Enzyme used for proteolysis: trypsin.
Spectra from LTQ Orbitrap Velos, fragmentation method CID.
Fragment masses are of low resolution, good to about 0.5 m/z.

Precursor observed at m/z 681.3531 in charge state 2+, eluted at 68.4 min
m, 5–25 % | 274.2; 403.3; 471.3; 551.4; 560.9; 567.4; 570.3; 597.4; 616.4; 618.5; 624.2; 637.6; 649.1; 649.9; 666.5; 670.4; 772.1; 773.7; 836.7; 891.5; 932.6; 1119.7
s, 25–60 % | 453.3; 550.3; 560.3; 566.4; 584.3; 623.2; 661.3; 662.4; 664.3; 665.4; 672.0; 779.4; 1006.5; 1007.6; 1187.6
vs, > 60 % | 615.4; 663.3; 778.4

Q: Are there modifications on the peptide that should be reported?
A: Yes, it carries oxidation on M8.

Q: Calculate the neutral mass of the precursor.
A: The value is 1360.692 Da, the product of (m/z − 1.00728) and 2.

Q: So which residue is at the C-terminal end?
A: The residue is arginine (R).

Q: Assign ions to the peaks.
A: 274.2 is y2, 403.3 is y3, 453.3 is b4-18, 471.3 is b4, 550.3 is y4, 551.4 is y4 13C, 560.3 is y9^2+, 566.4 is b5-18, 567.4 is b5-18 13C, 584.3 is b5, 665.4 is b6-18, 666.5 is b6-18 13C, 672.0 is precursor-18^2+, 778.4 is y6, 779.4 is y6 13C, 891.5 is y7, 1006.5 is y8, 1007.6 is y8 13C, 1119.7 is y9, 1187.6 is b10

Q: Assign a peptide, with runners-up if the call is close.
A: ELIDLVEM(ox)EVR, very strong, 99%

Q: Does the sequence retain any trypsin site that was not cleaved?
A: Zero missed sites.

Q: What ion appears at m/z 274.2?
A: What appears at m/z 274.2 is y2, namely the last 2 residues (VR), charge 1+.

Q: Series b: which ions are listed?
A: b4, b5 and b10.

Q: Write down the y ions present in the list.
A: y2, y3, y4, y6, y7, y8 and y9.